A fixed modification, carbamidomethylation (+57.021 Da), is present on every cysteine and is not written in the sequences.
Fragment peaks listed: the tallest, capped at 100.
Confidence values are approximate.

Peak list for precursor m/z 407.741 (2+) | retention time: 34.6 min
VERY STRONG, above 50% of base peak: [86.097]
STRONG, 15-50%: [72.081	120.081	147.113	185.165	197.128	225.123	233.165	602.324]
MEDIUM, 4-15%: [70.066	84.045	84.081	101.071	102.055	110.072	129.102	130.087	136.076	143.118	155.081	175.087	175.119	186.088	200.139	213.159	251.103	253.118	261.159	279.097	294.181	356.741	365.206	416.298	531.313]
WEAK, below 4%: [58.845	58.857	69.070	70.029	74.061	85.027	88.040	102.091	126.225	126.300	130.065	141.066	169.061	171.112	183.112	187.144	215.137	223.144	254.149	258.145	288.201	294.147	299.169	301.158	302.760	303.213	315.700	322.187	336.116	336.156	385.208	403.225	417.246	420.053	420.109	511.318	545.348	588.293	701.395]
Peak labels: 175.12: y_1, 417.25: y_3, 602.32: y_5, 701.40: y_6, 213.16: b_2, 511.32: b_5, 185.17: a_2, 143.12: int(VA-CO), 171.11: int(VA), 186.09: int(AN), 299.17: int(ANI), 72.08: Imm-V, 84.05: Imm-E-H2O, 86.10: Imm-L/I, 102.06: Imm-E
Proposed peptide: LVANIER
Reliability: probable, 95%
Explained intensity: 47%; Bond coverage: 5 of 6; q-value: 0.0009; Measured neutral mass: 813.467 Da; Residues the ladder does not order: A3-N4

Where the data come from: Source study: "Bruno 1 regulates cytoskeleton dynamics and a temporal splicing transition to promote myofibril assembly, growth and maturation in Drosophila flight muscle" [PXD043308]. Source organism: Drosophila melanogaster. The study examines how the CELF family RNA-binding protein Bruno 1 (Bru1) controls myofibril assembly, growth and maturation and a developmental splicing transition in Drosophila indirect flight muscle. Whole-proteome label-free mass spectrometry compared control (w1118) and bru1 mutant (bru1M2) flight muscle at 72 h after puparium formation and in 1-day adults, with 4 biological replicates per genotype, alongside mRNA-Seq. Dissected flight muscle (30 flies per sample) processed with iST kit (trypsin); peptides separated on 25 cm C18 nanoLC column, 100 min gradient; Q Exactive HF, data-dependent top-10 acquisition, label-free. The sample: material: flight muscle. The digest was prepared with trypsin. Recorded with HCD fragmentation (instrument: Q Exactive HF).